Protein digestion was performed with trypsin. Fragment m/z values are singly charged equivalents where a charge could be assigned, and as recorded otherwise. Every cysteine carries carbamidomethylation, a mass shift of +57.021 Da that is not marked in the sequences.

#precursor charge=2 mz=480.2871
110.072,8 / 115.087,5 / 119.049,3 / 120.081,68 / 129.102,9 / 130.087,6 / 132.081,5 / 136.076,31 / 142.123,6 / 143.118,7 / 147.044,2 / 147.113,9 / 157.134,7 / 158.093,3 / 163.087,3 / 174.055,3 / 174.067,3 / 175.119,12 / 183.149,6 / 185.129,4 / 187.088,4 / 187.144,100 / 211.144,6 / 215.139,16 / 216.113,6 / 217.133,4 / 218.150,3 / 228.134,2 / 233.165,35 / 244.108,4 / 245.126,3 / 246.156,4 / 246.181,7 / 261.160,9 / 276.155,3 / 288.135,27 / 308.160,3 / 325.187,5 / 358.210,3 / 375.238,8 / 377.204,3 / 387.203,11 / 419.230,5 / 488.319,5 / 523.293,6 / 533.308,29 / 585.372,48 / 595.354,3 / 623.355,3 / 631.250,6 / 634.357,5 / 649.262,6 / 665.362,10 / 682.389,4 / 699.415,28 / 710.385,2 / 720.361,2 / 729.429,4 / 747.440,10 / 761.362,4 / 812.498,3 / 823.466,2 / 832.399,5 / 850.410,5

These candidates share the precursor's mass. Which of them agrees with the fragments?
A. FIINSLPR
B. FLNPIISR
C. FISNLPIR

Best fit: B
Counting the matched b and y ions gives 4 for A, 7 for B and 4 for C.

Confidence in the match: 99%
Identified fragments: 175.119: y1; 375.238: y3; 488.319: y4; 585.372: y5; 699.415: y6; 812.498: y7; 261.160: b2; 158.093: y1-NH3; 245.126: y2-NH3; 358.210: y3-NH3; 682.389: y6-NH3; 233.165: a2; 325.187: LNP internal; 120.081: immonium F